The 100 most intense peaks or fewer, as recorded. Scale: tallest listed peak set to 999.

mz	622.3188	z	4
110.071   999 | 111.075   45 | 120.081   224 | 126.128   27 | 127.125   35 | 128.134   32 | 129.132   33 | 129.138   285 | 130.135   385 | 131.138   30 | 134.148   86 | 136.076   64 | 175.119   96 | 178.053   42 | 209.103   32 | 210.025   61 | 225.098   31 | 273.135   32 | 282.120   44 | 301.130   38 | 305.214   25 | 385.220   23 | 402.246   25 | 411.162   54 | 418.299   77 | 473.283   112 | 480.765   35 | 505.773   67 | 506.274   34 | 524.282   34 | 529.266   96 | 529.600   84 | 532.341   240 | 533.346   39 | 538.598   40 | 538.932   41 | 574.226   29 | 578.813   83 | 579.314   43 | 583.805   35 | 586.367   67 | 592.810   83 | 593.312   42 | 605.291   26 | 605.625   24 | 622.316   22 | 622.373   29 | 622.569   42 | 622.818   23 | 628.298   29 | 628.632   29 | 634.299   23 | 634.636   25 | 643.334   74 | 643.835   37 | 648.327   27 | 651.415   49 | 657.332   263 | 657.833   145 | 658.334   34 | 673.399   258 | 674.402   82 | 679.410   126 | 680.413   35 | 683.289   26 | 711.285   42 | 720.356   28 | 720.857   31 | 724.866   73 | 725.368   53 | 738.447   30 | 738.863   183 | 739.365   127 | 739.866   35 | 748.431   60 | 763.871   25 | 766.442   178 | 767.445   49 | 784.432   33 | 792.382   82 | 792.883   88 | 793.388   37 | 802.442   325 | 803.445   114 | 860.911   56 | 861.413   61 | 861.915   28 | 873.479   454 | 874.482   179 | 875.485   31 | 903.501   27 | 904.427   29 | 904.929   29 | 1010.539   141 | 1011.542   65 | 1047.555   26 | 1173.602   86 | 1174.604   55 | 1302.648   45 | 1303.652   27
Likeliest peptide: [TMTpro]-LNFSHGSHEYHAESIANIR - 0.99
Modifications: a TMTpro tag on the N-terminus
Formula: C103[13C]7H165N31[15N]2O33
Calculated mass: 2485.2423 Da
Share of listed intensity explained: 90%
Backbone bonds with an ion: 17 of 18
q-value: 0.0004
Protein: Pyruvate kinase PKLR (Pklr, P53657)
Protein positions: 117-135
Neutral mass: 2485.246 Da
Identified fragments:
| m/z | ion |
|---|---|
| 110.07 | immonium H |
| 111.08 | immonium H 13C |
| 120.08 | immonium F |
| 126.13 | reporter ion |
| 127.13 | reporter ion |
| 128.13 | reporter ion |
| 129.13 | reporter ion |
| 129.14 | reporter ion |
| 130.14 | reporter ion |
| 131.14 | reporter ion |
| 134.15 | reporter ion |
| 136.08 | immonium Y |
| 175.12 | y1 |
| 209.10 | int(HA) |
| 225.10 | int(SH) |
| 273.14 | int(YH-CO) |
| 282.12 | int(SHG) |
| 301.13 | int(YH) |
| 305.21 | cleaved tag |
| 385.22 | y3-NH3 |
| 402.25 | y3 |
| 411.16 | int(GSHE) |
| 418.30 | b1 |
| 473.28 | y4 |
| 480.77 | b6^2 |
| 505.77 | y9^2 |
| 506.27 | y9^2 13C |
| 524.28 | b7^2 |
| 532.34 | b2 |
| 533.35 | b2 13C |
| 538.60 | b11^3 |
| 538.93 | b11^3 13C |
| 583.81 | b8-H2O^2 |
| 586.37 | y5 |
| 592.81 | b8^2 |
| 593.31 | b8^2 13C |
| 605.29 | b13^3 |
| 605.63 | b13^3 13C |
| 622.32 | prec^4 |
| 622.57 | prec^4 13C |
| 622.82 | prec^4 13C2 |
| 634.30 | b14^3 |
| 634.64 | b14^3 13C |
| 648.33 | b9-H2O^2 |
| 651.42 | a3 |
| 657.33 | b9^2 |
| 657.83 | b9^2 13C |
| 658.33 | b9^2 13C2 |
| 673.40 | y6 |
| 674.40 | y6 13C |
| 679.41 | b3 |
| 680.41 | b3 13C |
| 720.36 | y12^2 |
| 720.86 | y12^2 13C |
| 738.45 | a4 |
| 738.86 | b10^2 |
| 739.37 | b10^2 13C |
| 739.87 | b10^2 13C2 |
| 748.43 | b4-H2O |
| 763.87 | y13^2 |
| 766.44 | b4 |
| 767.45 | b4 13C |
| 784.43 | y7-H2O |
| 792.38 | y14^2 |
| 792.88 | y14^2 13C |
| 793.39 | y14^2 13C2 |
| 802.44 | y7 |
| 803.45 | y7 13C |
| 860.91 | y15^2 |
| 861.41 | y15^2 13C |
| 861.92 | y15^2 13C2 |
| 873.48 | y8 |
| 874.48 | y8 13C |
| 875.49 | y8 13C2 |
| 903.50 | b5 |
| 904.43 | y16^2 |
| 904.93 | y16^2 13C |
| 1010.54 | y9 |
| 1011.54 | y9 13C |
| 1047.56 | b7 |
| 1173.60 | y10 |
| 1174.60 | y10 13C |
| 1302.65 | y11 |
| 1303.65 | y11 13C |

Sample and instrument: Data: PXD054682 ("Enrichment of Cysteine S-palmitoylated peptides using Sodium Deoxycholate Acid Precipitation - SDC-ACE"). Organisms in this study: Acyrthosiphon pisum and Mus musculus. Experimental condition: material: tissue membrane protein fraction (pooled TMT mix of six tissues); tmt channels: kidney, heart, brain, liver, brown adipose tissue, white adipose tissue (2 replicates each), tissue mixture; extract: SDC-ACE enriched de-palmitoylated peptides; method: TMTpro labelling, high pH RP fractionation, Orbitrap Exploris 480, HCD; fraction: high pH fraction 04. Protein digestion was performed with trypsin. Fragmentation | HCD.